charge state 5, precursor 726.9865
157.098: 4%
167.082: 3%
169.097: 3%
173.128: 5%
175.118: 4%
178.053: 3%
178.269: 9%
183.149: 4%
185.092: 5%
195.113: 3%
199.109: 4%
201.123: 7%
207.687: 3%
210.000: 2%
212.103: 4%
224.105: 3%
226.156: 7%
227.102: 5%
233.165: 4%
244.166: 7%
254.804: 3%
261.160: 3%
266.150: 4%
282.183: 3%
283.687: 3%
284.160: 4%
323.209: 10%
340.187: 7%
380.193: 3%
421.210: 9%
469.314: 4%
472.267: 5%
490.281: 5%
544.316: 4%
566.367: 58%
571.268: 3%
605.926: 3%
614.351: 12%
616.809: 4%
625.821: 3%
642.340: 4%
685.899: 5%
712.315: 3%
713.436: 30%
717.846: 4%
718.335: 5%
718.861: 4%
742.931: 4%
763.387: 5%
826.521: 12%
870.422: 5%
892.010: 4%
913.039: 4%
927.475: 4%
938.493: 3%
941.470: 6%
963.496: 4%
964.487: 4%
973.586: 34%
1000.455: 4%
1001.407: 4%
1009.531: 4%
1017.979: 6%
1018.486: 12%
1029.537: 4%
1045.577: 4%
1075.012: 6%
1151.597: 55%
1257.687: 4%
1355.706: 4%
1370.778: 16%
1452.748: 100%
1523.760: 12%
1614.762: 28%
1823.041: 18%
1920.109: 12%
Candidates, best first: {"VDKTVAPSTC[Carbamidomethyl]SKPT[Dehydrated]C[Carbamidomethyl]PPPELLGGPSVFIFPPKPK": "long shot, 10%", "VDKTVAPST[Dehydrated]C[Carbamidomethyl]SKPTC[Carbamidomethyl]PPPELLGGPSVFIFPPKPK": "long shot, 10%", "VDKTVAPS[Dehydrated]TC[Carbamidomethyl]SKPTC[Carbamidomethyl]PPPELLGGPSVFIFPPKPK": "long shot, 10%", "VDKTVAPSTC[Carbamidomethyl]S[Dehydrated]KPTC[Carbamidomethyl]PPPELLGGPSVFIFPPKPK": "long shot, 10%"}
Localization is not certain.
Neutral mass: 3629.896 Da
Fragment annotation for the leading candidate:
m/z 244.166: y2
m/z 469.314: y4
m/z 566.367: y5
m/z 283.687: y5^2
m/z 713.436: y6
m/z 826.521: y7
m/z 973.586: y8
m/z 1370.778: y13
m/z 685.899: y13^2
m/z 1823.041: y17
m/z 1920.109: y18
m/z 614.351: b6
m/z 1614.762: b15
m/z 1017.979: b19^2
m/z 226.156: y2-H2O
m/z 718.861: b14-H2O^2
m/z 212.103: internal GGP
m/z 266.150: internal PSV-H2O
m/z 284.160: internal PSV
m/z 323.209: internal PPK
m/z 340.187: internal PEL
m/z 421.210: internal PPPE
m/z 544.316: internal PSVFI
m/z 1018.486: b19^2+i

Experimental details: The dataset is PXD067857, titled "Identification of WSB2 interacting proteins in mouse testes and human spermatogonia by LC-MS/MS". Species listed for the study: Homo sapiens and Mus musculus. Experimental condition: material: spermatogonia cell line lysate; treatment: anti-WSB2 pull-down. Protein cleavage by trypsin. The instrument was Orbitrap Fusion Lumos. These are deconvoluted peaks, so an ion of higher charge, the precursor included, can appear at its 1+ m/z.